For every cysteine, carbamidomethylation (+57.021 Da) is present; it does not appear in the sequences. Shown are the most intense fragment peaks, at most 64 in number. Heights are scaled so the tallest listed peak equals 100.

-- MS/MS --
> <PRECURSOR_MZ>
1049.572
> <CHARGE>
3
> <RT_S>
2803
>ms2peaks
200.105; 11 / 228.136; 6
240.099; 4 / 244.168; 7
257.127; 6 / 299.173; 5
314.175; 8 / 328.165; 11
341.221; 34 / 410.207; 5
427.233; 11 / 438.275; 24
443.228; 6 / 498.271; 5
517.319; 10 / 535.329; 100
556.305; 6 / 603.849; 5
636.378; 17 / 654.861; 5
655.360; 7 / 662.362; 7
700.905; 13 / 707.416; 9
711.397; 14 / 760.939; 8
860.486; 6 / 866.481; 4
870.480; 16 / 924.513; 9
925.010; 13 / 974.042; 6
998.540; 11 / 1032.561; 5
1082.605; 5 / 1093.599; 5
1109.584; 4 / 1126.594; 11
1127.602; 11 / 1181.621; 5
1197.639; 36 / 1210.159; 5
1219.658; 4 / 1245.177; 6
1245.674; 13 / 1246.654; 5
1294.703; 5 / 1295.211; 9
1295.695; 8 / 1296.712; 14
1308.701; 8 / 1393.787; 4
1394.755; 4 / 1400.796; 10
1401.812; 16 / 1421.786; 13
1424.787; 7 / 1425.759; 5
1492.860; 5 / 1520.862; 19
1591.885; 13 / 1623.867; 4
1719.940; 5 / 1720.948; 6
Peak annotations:
m/z 244.168: y2 +PK
m/z 341.221: y3 +P
m/z 438.275: y4 +P
m/z 535.329: y5 +P
m/z 636.378: y6 +T
m/z 707.416: y7 +A
m/z 870.480: y8 +Y
m/z 998.540: y9 +Q
m/z 1126.594: y10 +Q
m/z 1197.639: y11 +A
m/z 1296.712: y12 +V
m/z 1623.867: y15 +AQQ
m/z 427.233: y8-NH3(2+)
m/z 1109.584: y10-NH3
m/z 1294.703: b11-NH3
m/z 1394.755: b25-H2O(2+)
m/z 200.105: int AQ
m/z 228.136: int IN
m/z 257.127: int QQ
m/z 299.173: int VAQ
m/z 328.165: int AQQ
m/z 443.228: int INSQ
m/z 1127.602: y10 M+1
Potential peptides: {"(ac)-TSTRKPRINSQLVAQQVAQQYATPPPPK": "90%"}
Formula: C138H228N42O42
Bond coverage: 12 of 27
Neutral mass: 3145.694 Da
Residues the ladder does not order: T1-V13, A14-Q16, P27-K28

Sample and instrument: The material is from Homo sapiens. Fragmentation technique: HCD.